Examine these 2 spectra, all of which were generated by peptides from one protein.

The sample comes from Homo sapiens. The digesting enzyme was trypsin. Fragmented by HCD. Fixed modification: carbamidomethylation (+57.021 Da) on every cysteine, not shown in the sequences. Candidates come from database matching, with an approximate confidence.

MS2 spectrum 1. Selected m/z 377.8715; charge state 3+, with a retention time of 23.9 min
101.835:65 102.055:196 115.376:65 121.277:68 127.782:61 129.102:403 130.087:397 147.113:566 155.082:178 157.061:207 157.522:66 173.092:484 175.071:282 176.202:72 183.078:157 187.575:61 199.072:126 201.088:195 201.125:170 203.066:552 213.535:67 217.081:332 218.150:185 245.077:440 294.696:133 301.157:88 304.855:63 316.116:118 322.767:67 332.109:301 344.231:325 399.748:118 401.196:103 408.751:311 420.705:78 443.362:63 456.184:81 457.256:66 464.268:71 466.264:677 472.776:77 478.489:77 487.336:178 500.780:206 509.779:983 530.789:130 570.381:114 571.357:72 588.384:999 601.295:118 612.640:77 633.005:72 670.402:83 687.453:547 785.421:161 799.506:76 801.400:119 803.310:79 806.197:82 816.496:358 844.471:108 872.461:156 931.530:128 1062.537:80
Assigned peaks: 102.055: immonium E; 129.102: y1-H2O; 130.087: y1-NH3; 147.113: y1; 173.092: a2; 175.071: internal SD-CO; 183.078: b2-H2O; 201.088: b2; 201.125: y2-NH3; 203.066: internal SD; 217.081: internal DE-CO; 218.150: y2; 245.077: internal DE; 294.696: y5++; 316.116: b3; 332.109: internal SDE; 344.231: y6++; 399.748: y7-H2O++; 401.196: b7++; 408.751: y7++; 457.256: y8-H2O++; 466.264: y8++; 487.336: y4; 500.780: y9-H2O++; 509.779: y9++; 570.381: y5-H2O; 571.357: y5-NH3; 588.384: y5; 687.453: y6; 816.496: y7; 931.530: y8
Plausible peptides:
#1 [+42.0106]-ASDEVTRLAK - 99%

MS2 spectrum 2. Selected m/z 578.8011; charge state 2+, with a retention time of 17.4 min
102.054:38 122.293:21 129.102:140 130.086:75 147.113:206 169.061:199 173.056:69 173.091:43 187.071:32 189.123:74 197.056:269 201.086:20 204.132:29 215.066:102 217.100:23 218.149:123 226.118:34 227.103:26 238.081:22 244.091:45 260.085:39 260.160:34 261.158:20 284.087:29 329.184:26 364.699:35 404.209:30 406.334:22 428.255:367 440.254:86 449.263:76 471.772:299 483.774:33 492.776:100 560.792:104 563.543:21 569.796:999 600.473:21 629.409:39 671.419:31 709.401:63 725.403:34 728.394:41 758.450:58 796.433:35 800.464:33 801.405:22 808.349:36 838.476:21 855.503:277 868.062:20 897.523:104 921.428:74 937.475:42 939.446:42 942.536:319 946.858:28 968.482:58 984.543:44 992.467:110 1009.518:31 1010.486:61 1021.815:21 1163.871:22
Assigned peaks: 102.054: immonium E; 129.102: y1-H2O; 130.086: y1-NH3; 147.113: y1; 173.091: internal EA-CO; 187.071: a2; 197.056: b2-H2O; 201.086: internal EA; 215.066: b2; 218.149: y2; 227.103: internal PE; 284.087: b3-H2O; 428.255: y8++; 471.772: y9++; 569.796: parent-H2O++; 629.409: y6; 758.450: y7; 838.476: y8-NH3; 855.503: y8; 939.446: b9; 942.536: y9; 1010.486: b10
Plausible peptides:
#1 [+42.0106]-GDSPEARALAK - 99%

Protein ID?
Vinculin (VCL, P18206).

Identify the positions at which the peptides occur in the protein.
GDSPEARALAK (454-464), ASDEVTRLAK (1025-1034).

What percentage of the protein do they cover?
2% (21 of 1134 residues).